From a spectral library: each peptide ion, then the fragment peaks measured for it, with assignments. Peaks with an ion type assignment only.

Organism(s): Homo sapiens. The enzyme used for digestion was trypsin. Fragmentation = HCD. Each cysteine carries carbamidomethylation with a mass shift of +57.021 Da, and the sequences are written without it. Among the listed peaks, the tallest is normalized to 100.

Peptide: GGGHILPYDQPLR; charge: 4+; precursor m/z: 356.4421
110.072	21	immonium H
136.076	53	immonium Y
158.092	12	y1-NH3
175.119	74	y1
193.132	20	y3²⁺
233.128	23	internal-PY-CO
252.109	7	internal-GGH
261.124	8	internal-PY
271.175	10	y2-NH3
281.135	13	a4
288.203	51	y2
308.172	7	internal-GHI
309.131	16	b4
368.230	8	y3-NH3
376.150	35	internal-PYD
385.256	100	y3
394.220	19	a5
422.214	37	b5
496.289	39	y4-NH3
507.304	19	a6
517.288	8	b6-H2O
535.299	48	b6
Certainty: 99%

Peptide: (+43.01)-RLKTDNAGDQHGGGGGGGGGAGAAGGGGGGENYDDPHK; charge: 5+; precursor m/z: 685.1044
235.119	20	internal-PH
284.170	9	y2
381.223	56	y3
421.725	9	b7²⁺
496.252	11	y4
541.249	11	b17³⁺
560.261	16	b18³⁺
579.267	18	b19³⁺
598.274	11	b20³⁺
611.275	11	y5
623.255	13	y12²⁺
651.770	23	y13²⁺
657.366	8	b5
671.773	8	y14-NH3²⁺
680.280	42	y14²⁺
707.290	7	y15-NH3²⁺
715.800	27	y15²⁺
774.340	16	y6
779.828	8	y17²⁺
783.360	8	b29³⁺
811.372	12	b17²⁺
839.885	7	b18²⁺
868.394	12	b19²⁺
888.387	22	y7
896.906	100	b20²⁺
932.424	12	b21²⁺
960.934	35	b22²⁺
996.448	8	b23²⁺
1014.490	8	b9
Certainty: 99%